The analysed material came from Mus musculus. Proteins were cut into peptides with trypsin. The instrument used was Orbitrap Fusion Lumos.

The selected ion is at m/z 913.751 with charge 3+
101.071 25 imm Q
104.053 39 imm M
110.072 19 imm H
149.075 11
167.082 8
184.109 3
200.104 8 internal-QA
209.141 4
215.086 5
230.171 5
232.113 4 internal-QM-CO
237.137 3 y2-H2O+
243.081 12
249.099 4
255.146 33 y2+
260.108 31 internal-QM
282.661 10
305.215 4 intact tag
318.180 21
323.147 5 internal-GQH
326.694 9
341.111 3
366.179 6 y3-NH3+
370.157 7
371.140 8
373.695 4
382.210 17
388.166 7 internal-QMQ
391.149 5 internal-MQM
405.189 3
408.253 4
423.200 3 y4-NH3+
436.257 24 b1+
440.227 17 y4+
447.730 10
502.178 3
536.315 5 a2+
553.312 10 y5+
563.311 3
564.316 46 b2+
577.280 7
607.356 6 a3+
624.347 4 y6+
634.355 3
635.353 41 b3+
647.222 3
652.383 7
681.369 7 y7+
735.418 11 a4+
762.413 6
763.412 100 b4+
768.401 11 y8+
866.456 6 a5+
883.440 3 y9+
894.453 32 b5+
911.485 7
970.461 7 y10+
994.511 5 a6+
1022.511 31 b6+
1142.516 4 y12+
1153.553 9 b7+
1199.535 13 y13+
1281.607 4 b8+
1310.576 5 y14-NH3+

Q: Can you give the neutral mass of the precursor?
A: M = (m/z − 1.00728) × 3 = 2738.231 Da.

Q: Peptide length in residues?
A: Length: 23 residues.

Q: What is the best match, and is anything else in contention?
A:
#1 (+304.21)-MQAQMQMQMQGGDSDSGALGQHV, 0.99

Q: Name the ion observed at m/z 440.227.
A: mz=440.227; ion=y4+; description=the last 4 residues (GQHV), charge 1+

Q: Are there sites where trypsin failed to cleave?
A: Count: 0.

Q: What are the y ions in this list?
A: y2, y4, y5, y6, y7, y8, y9, y10, y12 and y13.